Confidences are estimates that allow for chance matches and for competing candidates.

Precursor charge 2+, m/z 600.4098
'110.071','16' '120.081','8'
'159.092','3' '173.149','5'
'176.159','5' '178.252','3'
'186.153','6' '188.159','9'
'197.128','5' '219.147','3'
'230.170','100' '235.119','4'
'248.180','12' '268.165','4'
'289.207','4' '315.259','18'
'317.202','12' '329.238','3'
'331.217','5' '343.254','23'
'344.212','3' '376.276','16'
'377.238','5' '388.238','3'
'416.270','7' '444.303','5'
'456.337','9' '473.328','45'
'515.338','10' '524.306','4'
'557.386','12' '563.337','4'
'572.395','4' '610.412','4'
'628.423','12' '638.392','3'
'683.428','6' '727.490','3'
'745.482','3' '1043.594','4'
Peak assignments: [(376.276, "y1 +K[TMT6plex]"), (473.328, "y2 +P"), (572.395, "y3 +V"), (343.254, "b1 +[TMT6plex]-I"), (456.337, "b2 +I"), (557.386, "b3 +T"), (628.423, "b4 +A"), (727.490, "b5 +V"), (610.412, "b4-18"), (315.259, "a1"), (268.165, "internal AVP"), (230.170, "whole tag")]
ID: [TMT6plex]-IITAVPK[TMT6plex]
Assignment confidence: 0.99
Modified residues: a TMT 6/10/11-plex tag on the N-terminus and a TMT 6/10/11-plex tag on K7; Molecular formula: C51[13C]8H104N10[15N]2O13; Calculated mass: 1198.8055 Da; Mass error: -0.4 ppm; Backbone bonds with an ion: 6 of 6; From protein: Host cell factor 1 (HCFC1, P51610); Protein positions: 814-820; Organism: Homo sapiens; Measured neutral mass: 1198.805 Da; Residues whose order the peaks leave open: none

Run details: This sample is of Homo sapiens origin. Sample details: material: secretome (cell culture supernatant). Digestion enzyme: trypsin. Acquired on Q Exactive.